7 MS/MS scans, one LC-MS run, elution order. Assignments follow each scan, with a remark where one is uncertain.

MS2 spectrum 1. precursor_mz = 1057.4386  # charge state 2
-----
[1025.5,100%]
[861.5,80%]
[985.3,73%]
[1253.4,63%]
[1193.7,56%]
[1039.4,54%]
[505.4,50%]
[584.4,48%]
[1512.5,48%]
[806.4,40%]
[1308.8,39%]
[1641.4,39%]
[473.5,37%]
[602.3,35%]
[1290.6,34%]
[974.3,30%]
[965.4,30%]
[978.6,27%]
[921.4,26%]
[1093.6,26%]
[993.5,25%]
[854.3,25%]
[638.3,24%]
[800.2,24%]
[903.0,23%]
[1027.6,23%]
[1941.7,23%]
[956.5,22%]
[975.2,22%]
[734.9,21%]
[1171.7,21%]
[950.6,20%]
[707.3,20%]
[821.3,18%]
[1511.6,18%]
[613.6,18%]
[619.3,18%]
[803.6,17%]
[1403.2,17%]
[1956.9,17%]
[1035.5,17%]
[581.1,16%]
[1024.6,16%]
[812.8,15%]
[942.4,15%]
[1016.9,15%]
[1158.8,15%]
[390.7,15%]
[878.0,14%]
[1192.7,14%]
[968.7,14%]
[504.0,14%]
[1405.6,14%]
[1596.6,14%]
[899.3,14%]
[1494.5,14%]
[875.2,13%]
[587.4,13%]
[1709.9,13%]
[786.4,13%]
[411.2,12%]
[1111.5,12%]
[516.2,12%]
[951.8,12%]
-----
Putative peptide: [TMT6plex]-C[Carbamidomethyl]DGEDDC[Carbamidomethyl]GDGSDEPK[TMT6plex]
How sure: 0.90
Matched peaks: y2 at 473.5 | b2 at 505.4 | y3-H2O at 584.4 | y3 at 602.3 | y5-H2O at 786.4 | b5 at 806.4 | y6 at 861.5 | b6 at 921.4 | y9 at 1193.7 | b9 at 1253.4 | y10 at 1308.8 | y11-H2O at 1405.6 | b12-H2O at 1494.5 | b12 at 1512.5 | b13 at 1641.4

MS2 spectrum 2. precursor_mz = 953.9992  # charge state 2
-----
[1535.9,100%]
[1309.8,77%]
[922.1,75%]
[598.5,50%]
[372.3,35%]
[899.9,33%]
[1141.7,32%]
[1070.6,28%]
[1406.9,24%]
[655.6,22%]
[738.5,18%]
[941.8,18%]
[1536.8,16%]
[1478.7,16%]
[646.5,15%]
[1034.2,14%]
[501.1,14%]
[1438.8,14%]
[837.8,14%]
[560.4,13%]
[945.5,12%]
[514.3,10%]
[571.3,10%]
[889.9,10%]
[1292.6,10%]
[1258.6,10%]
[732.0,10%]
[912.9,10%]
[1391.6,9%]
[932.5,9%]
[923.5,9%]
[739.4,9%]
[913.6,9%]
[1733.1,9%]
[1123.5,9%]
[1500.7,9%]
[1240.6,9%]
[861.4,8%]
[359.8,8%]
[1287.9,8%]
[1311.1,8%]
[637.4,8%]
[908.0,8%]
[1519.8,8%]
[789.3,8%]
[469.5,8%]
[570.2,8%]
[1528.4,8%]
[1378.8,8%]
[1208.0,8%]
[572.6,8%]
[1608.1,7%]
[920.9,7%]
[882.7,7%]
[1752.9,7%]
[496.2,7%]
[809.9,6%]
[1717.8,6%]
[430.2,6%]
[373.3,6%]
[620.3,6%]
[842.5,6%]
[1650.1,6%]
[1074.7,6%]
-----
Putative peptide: [TMT6plex]-AAPEPAAGGGGAAAQAPSAR
How sure: 0.99
Matched peaks: b2 at 372.3 | b2 isotope at 373.3 | y4 at 430.2 | b3 at 469.5 | y14 2+ at 571.3 | b4 at 598.5 | y16-H2O 2+ at 646.5 | y16 2+ at 655.6 | a6 at 738.5 | y9 at 842.5 | y10-NH3 at 882.7 | y13 at 1070.6 | y14 at 1141.7 | y16 at 1309.8 | a15 at 1378.8 | b15 at 1406.9 | y17 at 1438.8 | y18 at 1535.9 | y18 isotope at 1536.8 | b19 at 1733.1

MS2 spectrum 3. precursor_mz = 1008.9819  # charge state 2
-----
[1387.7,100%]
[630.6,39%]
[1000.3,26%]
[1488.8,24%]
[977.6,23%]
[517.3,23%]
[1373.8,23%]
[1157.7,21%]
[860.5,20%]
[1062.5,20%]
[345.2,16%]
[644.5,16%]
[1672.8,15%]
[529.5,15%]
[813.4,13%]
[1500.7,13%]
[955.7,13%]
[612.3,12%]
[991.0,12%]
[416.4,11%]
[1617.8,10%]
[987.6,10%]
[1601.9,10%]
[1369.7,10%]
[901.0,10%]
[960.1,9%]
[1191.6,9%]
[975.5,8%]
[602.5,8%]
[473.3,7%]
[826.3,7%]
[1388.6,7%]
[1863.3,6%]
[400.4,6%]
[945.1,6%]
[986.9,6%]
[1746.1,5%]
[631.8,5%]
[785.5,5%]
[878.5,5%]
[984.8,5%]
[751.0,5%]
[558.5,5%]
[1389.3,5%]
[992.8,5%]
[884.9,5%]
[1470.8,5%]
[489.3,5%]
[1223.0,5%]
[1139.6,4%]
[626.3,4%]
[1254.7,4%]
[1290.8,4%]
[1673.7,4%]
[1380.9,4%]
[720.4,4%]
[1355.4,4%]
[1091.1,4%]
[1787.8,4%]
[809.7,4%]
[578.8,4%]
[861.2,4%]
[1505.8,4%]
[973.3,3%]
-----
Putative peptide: [TMT6plex]-DATIPVESDTDDEGAPR
How sure: 0.99
Matched peaks: b1 at 345.2 | y4 at 400.4 | b2 at 416.4 | a3 at 489.3 | b3 at 517.3 | y5 at 529.5 | a4 at 602.5 | y6-H2O at 626.3 | b4 at 630.6 | y6 at 644.5 | y14 2+ at 751.0 | y8 at 860.5 | b7 at 955.7 | y9 at 975.5 | p-H2O 2+ at 1000.3 | y10 at 1062.5 | b9-H2O at 1139.6 | b9 at 1157.7 | y11 at 1191.6 | y13-H2O at 1369.7 | b11 at 1373.8 | y13 at 1387.7 | y13 isotope at 1388.6 | b12-H2O at 1470.8 | b12 at 1488.8 | y14 at 1500.7 | y15 at 1601.9 | b13 at 1617.8 | y16 at 1672.8 | y16 isotope at 1673.7 | b15 at 1746.1

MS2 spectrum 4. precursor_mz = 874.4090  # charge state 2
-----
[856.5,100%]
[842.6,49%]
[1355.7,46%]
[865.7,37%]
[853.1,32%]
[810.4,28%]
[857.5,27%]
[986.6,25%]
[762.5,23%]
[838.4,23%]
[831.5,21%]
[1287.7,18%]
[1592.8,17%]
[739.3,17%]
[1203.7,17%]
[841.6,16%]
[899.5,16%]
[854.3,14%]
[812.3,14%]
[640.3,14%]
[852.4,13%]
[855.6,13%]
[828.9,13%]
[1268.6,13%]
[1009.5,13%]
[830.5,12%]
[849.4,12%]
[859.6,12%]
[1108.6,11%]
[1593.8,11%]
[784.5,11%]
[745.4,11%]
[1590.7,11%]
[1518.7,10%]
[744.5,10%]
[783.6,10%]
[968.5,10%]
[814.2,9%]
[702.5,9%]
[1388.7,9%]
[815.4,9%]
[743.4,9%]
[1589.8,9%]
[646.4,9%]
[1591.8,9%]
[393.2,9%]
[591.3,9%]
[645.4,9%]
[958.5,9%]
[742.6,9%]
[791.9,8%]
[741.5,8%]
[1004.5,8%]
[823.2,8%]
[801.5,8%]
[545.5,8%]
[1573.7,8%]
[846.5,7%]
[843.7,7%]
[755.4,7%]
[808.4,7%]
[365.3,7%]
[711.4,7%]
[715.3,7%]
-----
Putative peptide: [TMT6plex]-YSC[Carbamidomethyl]VC[Carbamidomethyl]SPGFTGQR
How sure: 0.99
Matched peaks: a1 at 365.3 | b1 at 393.2 | y5-NH3 at 591.3 | b3 at 640.3 | a4 at 711.4 | b4 at 739.3 | y7-H2O at 744.5 | y7 at 762.5 | y8-H2O at 831.5 | y8 at 849.4 | p-H2O 2+ at 865.7 | b5 at 899.5 | a6 at 958.5 | b6-H2O at 968.5 | b6 at 986.6 | y9 at 1009.5 | y10 at 1108.6 | y11 at 1268.6 | b9 at 1287.7 | y12 at 1355.7 | b10 at 1388.7 | b12 at 1573.7

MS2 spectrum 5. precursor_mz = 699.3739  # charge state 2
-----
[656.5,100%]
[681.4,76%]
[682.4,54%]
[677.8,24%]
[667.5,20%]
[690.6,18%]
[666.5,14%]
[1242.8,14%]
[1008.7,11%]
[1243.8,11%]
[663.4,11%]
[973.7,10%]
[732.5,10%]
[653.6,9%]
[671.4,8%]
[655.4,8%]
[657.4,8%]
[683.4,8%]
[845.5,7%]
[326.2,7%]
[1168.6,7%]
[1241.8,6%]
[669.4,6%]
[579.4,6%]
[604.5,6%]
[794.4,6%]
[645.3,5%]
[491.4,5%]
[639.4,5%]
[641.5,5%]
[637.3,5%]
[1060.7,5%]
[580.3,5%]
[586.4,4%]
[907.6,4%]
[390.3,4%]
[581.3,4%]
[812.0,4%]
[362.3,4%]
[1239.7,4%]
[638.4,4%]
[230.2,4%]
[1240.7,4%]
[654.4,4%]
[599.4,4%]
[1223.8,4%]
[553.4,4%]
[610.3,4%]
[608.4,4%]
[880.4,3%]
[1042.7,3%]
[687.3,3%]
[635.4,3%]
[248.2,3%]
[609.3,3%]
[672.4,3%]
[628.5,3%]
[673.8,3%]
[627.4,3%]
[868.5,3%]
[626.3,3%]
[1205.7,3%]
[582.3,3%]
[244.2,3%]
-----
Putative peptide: [TMT6plex]-C[Carbamidomethyl]TIQLQSYR
How sure: 0.90
Matched peaks: a1 at 362.3 | b1 at 390.3 | b2 at 491.4 | y4 at 553.4 | b3-H2O at 586.4 | b3 at 604.5 | y5 at 666.5 | p-H2O 2+ at 690.6 | b4 at 732.5 | y6 at 794.4 | b5 at 845.5 | y7 at 907.6 | b6 at 973.7 | y8 at 1008.7 | b7-H2O at 1042.7 | b7 at 1060.7 | b8-H2O at 1205.7 | b8 at 1223.8

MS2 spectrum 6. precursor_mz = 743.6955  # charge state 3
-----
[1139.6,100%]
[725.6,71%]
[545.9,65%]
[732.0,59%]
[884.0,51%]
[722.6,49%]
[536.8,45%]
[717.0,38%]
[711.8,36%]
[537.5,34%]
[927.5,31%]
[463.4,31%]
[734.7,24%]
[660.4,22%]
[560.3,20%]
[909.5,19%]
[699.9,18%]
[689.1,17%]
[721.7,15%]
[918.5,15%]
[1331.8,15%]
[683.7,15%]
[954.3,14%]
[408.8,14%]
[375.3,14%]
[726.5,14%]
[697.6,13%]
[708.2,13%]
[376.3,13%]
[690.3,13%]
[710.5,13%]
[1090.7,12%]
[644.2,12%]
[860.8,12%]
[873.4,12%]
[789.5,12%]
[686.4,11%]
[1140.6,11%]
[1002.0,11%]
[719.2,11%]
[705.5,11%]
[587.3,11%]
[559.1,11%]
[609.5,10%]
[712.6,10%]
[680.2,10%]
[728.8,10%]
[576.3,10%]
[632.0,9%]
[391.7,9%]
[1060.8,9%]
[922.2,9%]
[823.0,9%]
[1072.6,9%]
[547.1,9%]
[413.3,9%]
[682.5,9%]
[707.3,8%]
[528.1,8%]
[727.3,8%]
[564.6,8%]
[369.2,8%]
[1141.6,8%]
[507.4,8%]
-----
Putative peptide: [TMT6plex]-YSETEDGQPWENTSK[TMT6plex]
How sure: 0.99
Matched peaks: y2 at 463.4 | y7 2+ at 545.9 | y4-H2O at 660.4 | b4 at 710.5 | b10 2+ at 711.8 | y5-H2O at 789.5 | b13 2+ at 884.0 | b14 2+ at 927.5 | b6 at 954.3 | y7 at 1090.7 | b8 at 1139.6 | b8 isotope at 1140.6

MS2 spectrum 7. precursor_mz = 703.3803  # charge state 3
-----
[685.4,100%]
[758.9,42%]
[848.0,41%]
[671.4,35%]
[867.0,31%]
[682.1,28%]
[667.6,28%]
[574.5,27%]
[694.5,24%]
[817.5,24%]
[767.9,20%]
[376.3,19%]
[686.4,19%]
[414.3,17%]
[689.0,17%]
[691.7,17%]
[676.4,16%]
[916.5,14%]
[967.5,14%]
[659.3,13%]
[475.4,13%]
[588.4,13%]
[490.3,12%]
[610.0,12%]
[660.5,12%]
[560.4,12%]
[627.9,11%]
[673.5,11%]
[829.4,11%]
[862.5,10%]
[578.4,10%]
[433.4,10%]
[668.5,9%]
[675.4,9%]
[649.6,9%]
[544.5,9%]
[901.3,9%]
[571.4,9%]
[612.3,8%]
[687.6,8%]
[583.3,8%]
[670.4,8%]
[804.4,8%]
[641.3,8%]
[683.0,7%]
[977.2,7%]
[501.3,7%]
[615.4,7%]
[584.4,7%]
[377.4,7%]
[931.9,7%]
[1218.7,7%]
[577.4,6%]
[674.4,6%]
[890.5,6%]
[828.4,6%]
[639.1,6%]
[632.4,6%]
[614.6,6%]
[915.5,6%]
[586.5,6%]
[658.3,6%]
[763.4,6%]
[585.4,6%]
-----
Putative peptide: [TMT6plex]-LAEFIIGM[Oxidation]MGILC[Carbamidomethyl]APAR
How sure: 0.50
Next best: [TMT6plex]-LAEFIIGMM[Oxidation]GILC[Carbamidomethyl]APAR (prob. 0.35)
The fragments leave the site open.
Matched peaks for the leading candidate: y4 or b2 at 414.3 | y5 at 574.5 | y6-NH3 at 670.4 | b12-H2O 2+ at 758.9 | b12 2+ at 767.9 | y15 2+ or b13 2+ at 848.0 | b6 at 916.5 | b16 2+ at 967.5

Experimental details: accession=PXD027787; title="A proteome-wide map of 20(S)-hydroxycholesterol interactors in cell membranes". organism=Mus musculus. Sample conditions: strain: NIH3T3; material: cell lysate; extract: biotinylated 20(S)-hydroxycholesterol probe pulldown; method: TMT10plex labelling, real-time search. The proteins were cleaved with trypsin. Fragmentation method: CID. Fragment tolerance: 0.5 m/z.